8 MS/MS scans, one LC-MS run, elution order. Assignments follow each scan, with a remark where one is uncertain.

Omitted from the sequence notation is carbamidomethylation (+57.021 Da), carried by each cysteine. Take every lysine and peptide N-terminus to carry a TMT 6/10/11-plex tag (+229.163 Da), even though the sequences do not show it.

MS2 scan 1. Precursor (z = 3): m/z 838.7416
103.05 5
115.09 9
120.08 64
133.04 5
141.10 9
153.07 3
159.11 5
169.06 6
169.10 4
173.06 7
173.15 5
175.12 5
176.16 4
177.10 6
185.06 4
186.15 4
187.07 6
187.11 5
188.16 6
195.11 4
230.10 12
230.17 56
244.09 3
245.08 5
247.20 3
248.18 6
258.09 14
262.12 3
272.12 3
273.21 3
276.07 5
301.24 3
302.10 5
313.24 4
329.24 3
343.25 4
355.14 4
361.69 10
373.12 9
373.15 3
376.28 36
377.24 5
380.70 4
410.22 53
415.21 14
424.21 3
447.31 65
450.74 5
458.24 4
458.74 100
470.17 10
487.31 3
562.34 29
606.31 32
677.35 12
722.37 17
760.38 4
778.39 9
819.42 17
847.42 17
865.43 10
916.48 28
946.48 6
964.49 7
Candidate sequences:
#1 FGGDATSVGDEGGFAPPCDAK picked at isotope +1 | near certain
Molecular formula: C103[13C]8H167N25[15N]2O37S
Cleavages seen: 12 of 20
Taxon: Emiliania huxleyi
Fragment assignments: 458.74 -> y6(2+); 447.31 -> y2; 120.08 -> Imm-F; 230.17 -> intact tag; 410.22 -> y5(2+); 376.28 -> y1; 606.31 -> b4; 562.34 -> y3; 916.48 -> y6; 847.42 -> b7-H2O; 722.37 -> y4; 819.42 -> y5; 258.09 -> int. PC; 677.35 -> b5; 230.10 -> int. PC-CO; 470.17 -> int. PPCD; 865.43 -> b7; 361.69 -> y4(2+); 373.12 -> int. PCD; 778.39 -> b6; 141.10 -> int. AP-CO; 964.49 -> b8; 173.06 -> int. GD; 187.07 -> int. DA; 946.48 -> b8-H2O; 377.24 -> b1; 245.08 -> int. DE; 159.11 -> int. SV-CO; 133.04 -> Imm-C(cam); 187.11 -> int. SV; 302.10 -> int. GDE; 276.07 -> int. CD; 195.11 -> int. PP; 355.14 -> int. PPC; 169.10 -> int. AP; 760.38 -> b6-H2O; 272.12 -> int. VGD; 262.12 -> int. GGF; 244.09 -> int. GDA

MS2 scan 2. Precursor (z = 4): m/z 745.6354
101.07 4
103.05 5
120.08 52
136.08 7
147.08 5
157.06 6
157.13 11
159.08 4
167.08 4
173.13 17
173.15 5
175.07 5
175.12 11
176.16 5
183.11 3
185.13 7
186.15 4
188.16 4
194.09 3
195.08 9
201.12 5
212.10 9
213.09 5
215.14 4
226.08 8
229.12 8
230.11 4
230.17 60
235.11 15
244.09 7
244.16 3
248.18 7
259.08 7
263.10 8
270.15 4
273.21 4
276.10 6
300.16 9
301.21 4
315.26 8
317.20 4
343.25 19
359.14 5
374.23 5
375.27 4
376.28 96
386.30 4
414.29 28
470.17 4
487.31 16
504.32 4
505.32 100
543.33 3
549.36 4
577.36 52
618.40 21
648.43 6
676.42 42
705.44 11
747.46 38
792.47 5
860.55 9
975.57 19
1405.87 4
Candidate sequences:
#1 LAYVALDFDQEM[Oxidation]QTAASSSSLEK picked at isotope +1 | near certain
Molecular formula: C124[13C]8H210N28[15N]2O45S
Cleavages seen: 12 of 22
Fragment assignments: 505.32 -> y2; 376.28 -> y1; 230.17 -> intact tag; 120.08 -> Imm-F; 577.36 -> b3; 676.42 -> b4; 747.46 -> b5; 414.29 -> b2; 618.40 -> y3; 343.25 -> b1; 975.57 -> b7; 173.13 -> int. SL-CO; 487.31 -> y2-H2O; 235.11 -> int. AY; 705.44 -> y4; 157.13 -> int. AL-CO; 212.10 -> int. QT-H2O; 300.16 -> int. ALD; 860.55 -> b6; 315.26 -> a1; 229.12 -> int. LD; 263.10 -> int. DF; 136.08 -> Imm-Y; 185.13 -> int. AL; 244.09 -> int. DQ; 157.06 -> int. SS-H2O; 276.10 -> int. M[Oxidation]Q; 648.43 -> a4; 201.12 -> int. SL; 175.07 -> int. SS; 147.08 -> int. SS-CO; 792.47 -> y5; 549.36 -> a3; 101.07 -> Imm-Q; 386.30 -> a2; 159.08 -> int. AS; 230.11 -> int. QT; 244.16 -> y2-H2O(2+); 183.11 -> int. SL-H2O

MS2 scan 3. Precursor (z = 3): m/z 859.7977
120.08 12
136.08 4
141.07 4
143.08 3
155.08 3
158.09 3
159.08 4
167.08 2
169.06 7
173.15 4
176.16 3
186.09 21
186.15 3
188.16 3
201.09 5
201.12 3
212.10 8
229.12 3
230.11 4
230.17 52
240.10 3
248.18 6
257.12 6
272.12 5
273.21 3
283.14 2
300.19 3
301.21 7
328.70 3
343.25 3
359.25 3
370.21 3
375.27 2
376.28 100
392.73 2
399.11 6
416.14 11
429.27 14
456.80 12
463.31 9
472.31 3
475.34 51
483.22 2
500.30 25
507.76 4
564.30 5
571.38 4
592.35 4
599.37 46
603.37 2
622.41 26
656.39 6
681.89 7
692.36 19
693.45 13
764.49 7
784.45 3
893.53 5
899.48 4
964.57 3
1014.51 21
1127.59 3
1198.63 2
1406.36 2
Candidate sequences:
#1 AQAVGQDDLANAASAAEAAFVK picked at isotope +1 | near certain
Molecular formula: C106[13C]8H184N28[15N]2O37
Cleavages seen: 17 of 21
Taxon: Emiliania huxleyi
Fragment assignments: 376.28 -> y1; 230.17 -> intact tag; 475.34 -> y2; 599.37 -> b4; 622.41 -> y3; 500.30 -> b3; 1014.51 -> b8; 186.09 -> int. GQ; 429.27 -> b2; 693.45 -> y4; 120.08 -> Imm-F; 416.14 -> int. GQDD; 212.10 -> int. AAS-H2O; 301.21 -> b1; 764.49 -> y5; 257.12 -> int. ANA; 656.39 -> b5; 201.09 -> int. AE; 272.12 -> int. AAE; 893.53 -> y6; 899.48 -> b7; 571.38 -> a4; 159.08 -> int. AS; 230.11 -> int. AAS; 141.07 -> int. AS-H2O; 158.09 -> int. GQ-CO; 784.45 -> b6; 370.21 -> int. LANA; 964.57 -> y7; 472.31 -> a3; 201.12 -> int. DL-CO; 143.08 -> int. AA; 1127.59 -> b9; 359.25 -> y1-NH3; 273.21 -> a1; 229.12 -> int. DL; 1198.63 -> b10

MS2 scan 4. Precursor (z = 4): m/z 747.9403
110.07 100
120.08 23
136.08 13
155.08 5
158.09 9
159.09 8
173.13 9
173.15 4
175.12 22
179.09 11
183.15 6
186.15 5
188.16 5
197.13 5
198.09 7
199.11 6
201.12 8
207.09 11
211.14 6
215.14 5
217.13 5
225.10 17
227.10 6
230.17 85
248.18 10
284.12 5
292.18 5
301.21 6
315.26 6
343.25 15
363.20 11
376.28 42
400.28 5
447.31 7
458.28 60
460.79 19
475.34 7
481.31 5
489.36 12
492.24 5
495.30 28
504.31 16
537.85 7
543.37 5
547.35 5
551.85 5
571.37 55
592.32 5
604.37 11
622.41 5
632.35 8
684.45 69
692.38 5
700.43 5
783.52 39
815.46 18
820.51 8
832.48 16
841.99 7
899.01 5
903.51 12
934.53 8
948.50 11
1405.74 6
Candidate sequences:
#1 IDILVHSLANGPEVQKPLLETSR picked at isotope +1 | near certain
Molecular formula: C128[13C]8H229N33[15N]2O39
Cleavages seen: 15 of 22
Taxon: Emiliania huxleyi
Fragment assignments: 110.07 -> Imm-H; 230.17 -> intact tag; 684.45 -> b4; 458.28 -> b2; 571.37 -> b3; 783.52 -> b5; 495.30 -> b7-H2O(2+); 175.12 -> y1; 460.79 -> b6(2+); 815.46 -> y7; 225.10 -> int. HS; 504.31 -> b7(2+); 343.25 -> b1; 207.09 -> int. HS-H2O; 363.20 -> y3; 173.13 -> int. SL-CO; 158.09 -> y1-NH3; 934.53 -> y15(2+); 201.12 -> int. SL; 841.99 -> y13(2+); 211.14 -> int. PL; 315.26 -> a1; 227.10 -> int. PE; 183.15 -> int. PL-CO; 199.11 -> int. PE-CO; 543.37 -> a3; 899.01 -> y14(2+); 551.85 -> b8-H2O(2+); 155.08 -> int. GP; 284.12 -> int. GPE; 700.43 -> y10(2+); 492.24 -> y4

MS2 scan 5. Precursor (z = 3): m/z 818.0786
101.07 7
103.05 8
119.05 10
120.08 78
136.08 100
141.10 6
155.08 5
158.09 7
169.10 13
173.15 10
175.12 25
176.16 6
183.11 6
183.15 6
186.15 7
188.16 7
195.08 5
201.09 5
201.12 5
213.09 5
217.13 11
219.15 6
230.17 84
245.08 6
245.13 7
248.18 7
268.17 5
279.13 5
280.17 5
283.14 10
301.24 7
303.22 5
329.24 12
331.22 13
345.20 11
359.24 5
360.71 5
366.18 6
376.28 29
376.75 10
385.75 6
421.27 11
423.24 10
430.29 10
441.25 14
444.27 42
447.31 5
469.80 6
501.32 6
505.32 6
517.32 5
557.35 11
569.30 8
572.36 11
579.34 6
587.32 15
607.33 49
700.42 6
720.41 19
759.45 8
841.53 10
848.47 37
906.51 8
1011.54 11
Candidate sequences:
#1 VDYIQYFVLDEADEM[Oxidation]LSR picked at isotope +1 | toss-up
Fragment assignments: 136.08 -> Imm-Y; 230.17 -> intact tag; 120.08 -> Imm-F; 607.33 -> b3; 444.27 -> b2; 848.47 -> b5; 175.12 -> y1; 720.41 -> b4; 587.32 -> y5-CH4SO; 329.24 -> b1; 1011.54 -> b6; 301.24 -> a1; 101.07 -> Imm-Q; 158.09 -> y1-NH3; 183.11 -> int. LS-H2O; 245.08 -> int. DE; 579.34 -> a3; 201.09 -> int. EA; 201.12 -> int. LS

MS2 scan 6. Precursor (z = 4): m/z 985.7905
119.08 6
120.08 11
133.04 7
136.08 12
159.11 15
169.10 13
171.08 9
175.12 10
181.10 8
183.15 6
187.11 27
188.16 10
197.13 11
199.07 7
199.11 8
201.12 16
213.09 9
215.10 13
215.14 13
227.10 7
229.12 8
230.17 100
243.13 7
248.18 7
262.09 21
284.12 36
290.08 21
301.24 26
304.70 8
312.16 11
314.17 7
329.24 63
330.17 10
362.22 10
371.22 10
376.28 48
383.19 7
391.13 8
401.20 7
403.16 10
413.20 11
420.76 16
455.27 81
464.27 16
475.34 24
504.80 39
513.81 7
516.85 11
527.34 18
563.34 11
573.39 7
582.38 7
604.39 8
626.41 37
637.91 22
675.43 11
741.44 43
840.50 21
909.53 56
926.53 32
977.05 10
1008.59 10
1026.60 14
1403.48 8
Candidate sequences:
#1 VPTVDVSVVDLTCELETPTTYDEIKAEVK picked at isotope +2 | near certain
Molecular formula: C166[13C]12H292N35[15N]3O58S
Cleavages seen: 15 of 28
Taxon: Emiliania huxleyi
Fragment assignments: 230.17 -> intact tag; 329.24 -> b1; 909.53 -> b7-H2O; 376.28 -> y1; 741.44 -> b5; 626.41 -> b4; 926.53 -> y12(2+); 187.11 -> int. VS; 301.24 -> a1; 475.34 -> y2; 637.91 -> y7(2+); 262.09 -> int. TC; 840.50 -> b6; 290.08 -> int. CE; 527.34 -> b3; 201.12 -> int. TV; 159.11 -> int. VS-CO; 1026.60 -> b8; 215.14 -> int. LT; 215.10 -> int. VD; 169.10 -> int. VS-H2O; 136.08 -> Imm-Y; 312.16 -> int. DLT-H2O; 516.85 -> y5(2+); 413.20 -> int. PTVD; 675.43 -> y4; 197.13 -> int. LT-H2O; 1008.59 -> b8-H2O; 403.16 -> int. CEL; 330.17 -> int. DLT; 977.05 -> y13(2+); 199.11 -> int. PT; 181.10 -> int. PT-H2O; 229.12 -> int. DL; 391.13 -> int. TCE; 604.39 -> y3; 401.20 -> int. VDVS; 243.13 -> int. EL; 133.04 -> Imm-C(cam); 573.39 -> y6(2+); 314.17 -> int. VDV

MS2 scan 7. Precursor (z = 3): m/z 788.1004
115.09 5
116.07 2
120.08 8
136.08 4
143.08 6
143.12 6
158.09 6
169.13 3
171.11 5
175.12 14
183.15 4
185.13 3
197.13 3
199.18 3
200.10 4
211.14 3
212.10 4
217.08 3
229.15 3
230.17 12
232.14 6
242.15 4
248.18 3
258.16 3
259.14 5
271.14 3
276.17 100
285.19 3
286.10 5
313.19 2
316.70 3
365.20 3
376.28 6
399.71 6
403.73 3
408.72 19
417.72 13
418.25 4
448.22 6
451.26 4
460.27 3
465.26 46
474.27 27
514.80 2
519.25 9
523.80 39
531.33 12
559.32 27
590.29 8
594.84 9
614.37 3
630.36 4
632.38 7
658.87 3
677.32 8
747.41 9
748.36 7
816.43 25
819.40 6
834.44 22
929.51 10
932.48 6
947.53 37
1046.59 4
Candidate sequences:
#1 STLTDSLVAAAGIIAASAAGDTR picked at isotope +1 | near certain
Molecular formula: C97[13C]4H174N27[15N]O36
Cleavages seen: 16 of 22
Fragment assignments: 276.17 -> y2; 947.53 -> b7; 816.43 -> b6-H2O; 834.44 -> b6; 175.12 -> y1; 230.17 -> intact tag; 531.33 -> b3; 929.51 -> b7-H2O; 747.41 -> b5; 519.25 -> y5; 590.29 -> y6; 677.32 -> y7; 632.38 -> b4; 748.36 -> y8; 932.48 -> y10; 819.40 -> y9; 143.12 -> int. VA-CO; 158.09 -> y1-NH3; 448.22 -> y4; 143.08 -> int. AA; 171.11 -> int. VA; 259.14 -> y2-NH3; 115.09 -> int. AA-CO; 418.25 -> b2; 1046.59 -> b8; 242.15 -> int. VAA; 200.10 -> int. AAG; 258.16 -> y2-H2O; 271.14 -> int. AAAG; 217.08 -> int. TD; 185.13 -> int. IA; 614.37 -> b4-H2O; 313.19 -> int. VAAA

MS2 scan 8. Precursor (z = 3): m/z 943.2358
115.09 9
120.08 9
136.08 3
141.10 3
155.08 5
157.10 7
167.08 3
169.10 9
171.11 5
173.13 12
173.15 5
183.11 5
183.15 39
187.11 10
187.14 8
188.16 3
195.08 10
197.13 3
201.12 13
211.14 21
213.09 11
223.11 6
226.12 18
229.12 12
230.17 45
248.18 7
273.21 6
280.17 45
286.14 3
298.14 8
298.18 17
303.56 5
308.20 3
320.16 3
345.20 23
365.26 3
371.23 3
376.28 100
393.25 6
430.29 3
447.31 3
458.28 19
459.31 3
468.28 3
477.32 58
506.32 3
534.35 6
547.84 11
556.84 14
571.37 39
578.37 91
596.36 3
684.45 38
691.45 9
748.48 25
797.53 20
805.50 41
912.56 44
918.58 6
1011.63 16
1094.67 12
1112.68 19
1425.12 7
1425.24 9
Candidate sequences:
#1 DILLLDVTPLSLGVETLGGITTK picked at isotope +1 | near certain
Molecular formula: C123[13C]8H226N26[15N]2O39
Cleavages seen: 15 of 22
Taxon: Emiliania huxleyi
Fragment assignments: 376.28 -> y1; 578.37 -> y3; 477.32 -> y2; 280.17 -> int. VTP-H2O; 230.17 -> intact tag; 912.56 -> b6; 805.50 -> y6; 183.15 -> int. PL-CO; 571.37 -> b3; 684.45 -> b4; 748.48 -> y5; 345.20 -> b1; 211.14 -> int. PL; 797.53 -> b5; 458.28 -> b2; 1112.68 -> b8; 298.18 -> int. VTP; 1011.63 -> b7; 201.12 -> int. VT; 173.13 -> int. VT-CO; 229.12 -> int. LD; 1094.67 -> b8-H2O; 691.45 -> y4; 157.10 -> int. GV; 918.58 -> y7; 171.11 -> int. LG; 183.11 -> int. VT-H2O; 430.29 -> a2; 286.14 -> int. GVE; 459.31 -> y2-H2O; 468.28 -> int. PLSLG; 371.23 -> int. LSLG

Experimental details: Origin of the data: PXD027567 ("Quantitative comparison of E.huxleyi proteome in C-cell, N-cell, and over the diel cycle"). The sample was taken from Emiliania huxleyi. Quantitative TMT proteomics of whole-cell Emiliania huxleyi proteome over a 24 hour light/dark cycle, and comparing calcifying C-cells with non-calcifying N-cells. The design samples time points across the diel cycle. The protease here was trypsin. Peptides were fragmented with HCD and the spectra were recorded on Q Exactive HF.